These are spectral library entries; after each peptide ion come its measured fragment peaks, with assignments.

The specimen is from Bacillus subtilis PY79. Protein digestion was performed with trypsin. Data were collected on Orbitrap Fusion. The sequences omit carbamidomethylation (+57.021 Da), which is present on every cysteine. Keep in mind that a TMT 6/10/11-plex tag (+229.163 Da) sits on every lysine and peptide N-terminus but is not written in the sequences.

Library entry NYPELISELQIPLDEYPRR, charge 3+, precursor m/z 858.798
<peaks>
101.071   4 = Q immonium
136.076   7 = Y immonium
175.119   20 = y(1)
183.150   6
197.129   4
217.083   8 = int SE
227.103   7 = int PE
230.171   18 = whole tag
242.151   7 = int LQ
254.162   4 = int PR
259.266   53
296.198   4
316.219   5 = a(1)
326.172   6 = int PLD
330.167   4 = int ISE
340.188   8 = int PEL
344.214   20 = b(1)
376.277   5
394.221   4
411.248   5 = y(3)-NH3
428.274   9 = y(3)
455.215   7 = int PLDE
479.283   14 = a(2)
507.278   38 = b(2)
531.263   7
546.269   4 = int EYPR
564.280   7
574.312   6 = y(4)-NH3
591.338   17 = y(4)
604.332   5 = b(3)
618.279   4 = int PLDEY
660.349   5
702.371   6 = y(5)-H2O
703.357   10 = y(5)-NH3
705.379   7 = a(4)
720.381   33 = y(5)
733.374   88 = b(4)
818.382   7 = y(6)-NH3
818.464   12 = a(5)
835.409   6 = y(6)
843.439   4
846.458   100 = b(5)
871.435   17
889.445   25
948.493   5 = y(7)
959.543   30 = b(6)
985.514   16
1003.525   9
1027.535   5 = y(8)-H2O
1028.530   32
1028.562   6 = b(7)-H2O
1045.545   58 = y(8)
1047.572   6
1141.604   6 = y(9)-NH3
1147.621   5 = a(8)
1157.612   10 = b(8)-H2O
1175.617   30 = b(8)
1269.666   5 = y(10)-NH3
1288.701   11 = b(9)
1399.761   5 = y(11)
1416.760   6 = b(10)
2068.114   8 = y(17)
2417.257   17
2574.399   21 = p
</peaks>
Reliability: 99%